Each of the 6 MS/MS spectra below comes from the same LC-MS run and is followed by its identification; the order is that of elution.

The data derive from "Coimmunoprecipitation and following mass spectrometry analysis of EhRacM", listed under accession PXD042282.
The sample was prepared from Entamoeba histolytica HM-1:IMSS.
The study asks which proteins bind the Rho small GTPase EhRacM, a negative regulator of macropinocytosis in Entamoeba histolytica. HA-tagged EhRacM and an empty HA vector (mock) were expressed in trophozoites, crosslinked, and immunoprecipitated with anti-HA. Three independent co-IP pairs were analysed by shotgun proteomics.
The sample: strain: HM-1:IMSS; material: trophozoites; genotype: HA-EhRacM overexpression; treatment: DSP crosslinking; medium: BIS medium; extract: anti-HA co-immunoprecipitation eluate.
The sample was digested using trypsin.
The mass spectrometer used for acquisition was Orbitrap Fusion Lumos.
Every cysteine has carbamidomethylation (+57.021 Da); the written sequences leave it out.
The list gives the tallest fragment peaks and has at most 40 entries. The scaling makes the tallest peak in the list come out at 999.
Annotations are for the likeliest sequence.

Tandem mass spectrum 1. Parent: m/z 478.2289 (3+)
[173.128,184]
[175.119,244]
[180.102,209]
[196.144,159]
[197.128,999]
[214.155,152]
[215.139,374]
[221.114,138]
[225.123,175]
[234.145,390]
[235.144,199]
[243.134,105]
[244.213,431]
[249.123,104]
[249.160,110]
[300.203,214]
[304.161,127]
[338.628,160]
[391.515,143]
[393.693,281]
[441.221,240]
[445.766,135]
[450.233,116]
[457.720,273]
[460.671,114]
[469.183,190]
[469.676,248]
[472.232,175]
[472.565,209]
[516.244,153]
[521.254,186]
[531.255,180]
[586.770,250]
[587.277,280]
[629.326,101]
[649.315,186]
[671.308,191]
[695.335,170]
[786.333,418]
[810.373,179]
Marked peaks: y1 175.12, a2 215.14, y3²⁺ 221.11, b2-H2O 225.12, b2 243.13, y2 304.16, y3 441.22, y7²⁺ 457.72, p-H2O³⁺ 472.23, p-H2O³⁺ isotope 472.57, y8²⁺ 531.26, y9-H2O²⁺ 586.77, y9-H2O²⁺ isotope 587.28, b5-H2O 629.33, y5 671.31, y6 786.33
Potential peptides:
1. ELEFKDTEHER, probability 99%
Residues the ladder does not order: E1-L2, T7-E8

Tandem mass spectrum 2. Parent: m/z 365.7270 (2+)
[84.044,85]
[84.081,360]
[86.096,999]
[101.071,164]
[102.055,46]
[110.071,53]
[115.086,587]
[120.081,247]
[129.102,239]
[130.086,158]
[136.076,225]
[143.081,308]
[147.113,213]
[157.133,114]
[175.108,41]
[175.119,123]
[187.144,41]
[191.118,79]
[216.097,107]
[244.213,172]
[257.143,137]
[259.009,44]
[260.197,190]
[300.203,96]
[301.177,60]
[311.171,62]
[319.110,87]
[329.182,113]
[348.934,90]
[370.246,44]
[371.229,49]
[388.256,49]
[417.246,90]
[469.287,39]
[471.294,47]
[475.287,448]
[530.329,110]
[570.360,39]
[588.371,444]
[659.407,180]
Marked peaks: imm Q-NH3 84.04, imm K-NH3 84.08, imm L/I 86.10, imm Q 101.07, a2 115.09, y1-H2O 129.10, y1-NH3 130.09, b2 143.08, y1 147.11, int. SQ 216.10, y2 260.20, int. LSQ-H2O 311.17, int. LSQ 329.18, y3-H2O 370.25, y3-NH3 371.23, y3 388.26, y4 475.29, y5-H2O 570.36, y5 588.37, y6 659.41
Potential peptides:
1. AALSQLK, probability 99%
Residues the ladder does not order: none

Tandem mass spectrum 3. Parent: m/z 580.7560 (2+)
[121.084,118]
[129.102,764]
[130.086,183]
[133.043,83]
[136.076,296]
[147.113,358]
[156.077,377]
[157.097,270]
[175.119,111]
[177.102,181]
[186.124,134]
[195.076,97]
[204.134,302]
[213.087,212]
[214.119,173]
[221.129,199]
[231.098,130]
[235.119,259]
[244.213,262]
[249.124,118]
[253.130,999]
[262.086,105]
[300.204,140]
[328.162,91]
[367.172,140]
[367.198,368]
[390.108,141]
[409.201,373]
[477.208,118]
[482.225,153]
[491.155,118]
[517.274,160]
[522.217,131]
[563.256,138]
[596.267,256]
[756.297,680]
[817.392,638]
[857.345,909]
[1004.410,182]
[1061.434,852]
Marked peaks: a2 129.10, y1-NH3 130.09, imm C(cam) 133.04, imm Y 136.08, y1 147.11, b2 157.10, y2-H2O 186.12, y2 204.13, int. FT-CO 221.13, int. FT 249.12, int. TC 262.09, y3 367.20, int. CND 390.11, y4 482.23, int. TCND 491.16, y9-H2O²⁺ 522.22, y5 596.27, y6 756.30, y7 857.35, y8 1004.41, y9 1061.43
Potential peptides:
1. VGFTCNDYGK, probability 99%
Residues the ladder does not order: none

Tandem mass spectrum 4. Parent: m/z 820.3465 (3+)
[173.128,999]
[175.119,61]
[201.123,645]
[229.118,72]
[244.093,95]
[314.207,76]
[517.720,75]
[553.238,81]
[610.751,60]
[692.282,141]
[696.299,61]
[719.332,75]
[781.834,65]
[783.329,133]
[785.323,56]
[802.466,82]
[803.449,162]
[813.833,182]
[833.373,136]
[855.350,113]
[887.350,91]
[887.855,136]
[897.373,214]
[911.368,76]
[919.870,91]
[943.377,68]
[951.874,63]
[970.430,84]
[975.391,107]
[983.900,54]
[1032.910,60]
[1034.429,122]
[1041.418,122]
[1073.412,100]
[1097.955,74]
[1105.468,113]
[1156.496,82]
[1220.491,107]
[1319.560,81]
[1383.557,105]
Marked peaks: a2 173.13, y1 175.12, b2 201.12, int. LD 229.12, int. DQ 244.09, b3 314.21, y9²⁺ 517.72, y10²⁺ 553.24, y11²⁺ 610.75, y12²⁺ 692.28, y6 696.30, y7-CH4SO 719.33, b13²⁺ 781.83, y7 783.33, y13²⁺ 785.32, y14²⁺ 813.83, b7 833.37, y15-CH4SO²⁺ 855.35, y15²⁺ 887.35, y15²⁺ isotope 887.86, y8 897.37, y16-CH4SO²⁺ 919.87, y16²⁺ 951.87, y9-CH4SO 970.43, y9 1034.43, y18-CH4SO²⁺ 1041.42, y18²⁺ 1073.41, y10 1105.47, y11-CH4SO 1156.50, y11 1220.49, y12-CH4SO 1319.56, y12 1383.56
Potential peptides:
1. SLLDQEM(+15.99)GWYDAHNSGEM(+15.99)TSR, probability 99%
Residues the ladder does not order: S1-L2, D4-Q5, G16-S20

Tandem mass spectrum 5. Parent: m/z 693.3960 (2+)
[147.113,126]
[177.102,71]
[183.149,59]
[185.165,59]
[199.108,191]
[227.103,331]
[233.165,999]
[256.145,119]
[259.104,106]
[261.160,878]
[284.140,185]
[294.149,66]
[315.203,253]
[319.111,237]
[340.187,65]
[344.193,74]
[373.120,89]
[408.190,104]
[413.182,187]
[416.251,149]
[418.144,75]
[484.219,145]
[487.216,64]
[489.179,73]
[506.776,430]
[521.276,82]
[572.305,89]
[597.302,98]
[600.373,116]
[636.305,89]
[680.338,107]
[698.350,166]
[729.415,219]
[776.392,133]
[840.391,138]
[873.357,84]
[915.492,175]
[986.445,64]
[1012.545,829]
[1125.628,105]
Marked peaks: y1 147.11, int. TP 199.11, a2 233.17, int. PW-CO 256.15, b2 261.16, int. PW 284.14, y3 315.20, int. PWE 413.18, y4 416.25, int. PWEA 484.22, y9²⁺ 506.78, int. PWEAL 597.30, y6 600.37, int. PWEALT 698.35, y7 729.42, y8 915.49, y9 1012.55, y10 1125.63
Potential peptides:
1. FIIPWEALTPAK, probability 99%
Residues the ladder does not order: F1-I2, A7-L8, P10-A11

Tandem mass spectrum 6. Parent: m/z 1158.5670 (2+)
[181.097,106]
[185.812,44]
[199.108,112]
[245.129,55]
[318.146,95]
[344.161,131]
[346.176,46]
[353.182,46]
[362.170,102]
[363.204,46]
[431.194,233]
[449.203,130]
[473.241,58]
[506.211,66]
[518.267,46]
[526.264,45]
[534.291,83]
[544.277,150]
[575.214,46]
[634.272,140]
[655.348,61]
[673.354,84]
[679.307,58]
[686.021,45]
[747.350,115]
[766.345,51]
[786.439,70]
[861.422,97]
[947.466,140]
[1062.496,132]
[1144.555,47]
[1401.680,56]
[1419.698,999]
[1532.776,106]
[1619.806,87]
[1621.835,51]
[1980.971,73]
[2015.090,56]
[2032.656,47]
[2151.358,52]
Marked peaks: int. PT-H2O 181.10, int. PT 199.11, int. FP 245.13, b3-H2O 318.15, int. PTY-H2O 344.16, int. TFP 346.18, int. PTY 362.17, int. PTYS 449.20, int. PFID 473.24, y4 506.21, y5 634.27, int. PFIDSL 673.35, b6-H2O 679.31, y6 747.35, b7-H2O 766.35, y8 947.47, y9 1062.50, y12-H2O 1401.68, y12 1419.70, y13 1532.78, y14 1619.81, y17 1980.97
Potential peptides:
1. STFPTYSIPFIDSLIQDDEK, probability 90%
Residues the ladder does not order: S1-F3, P4-Y6, P9-I11, S13-L14, D17-K20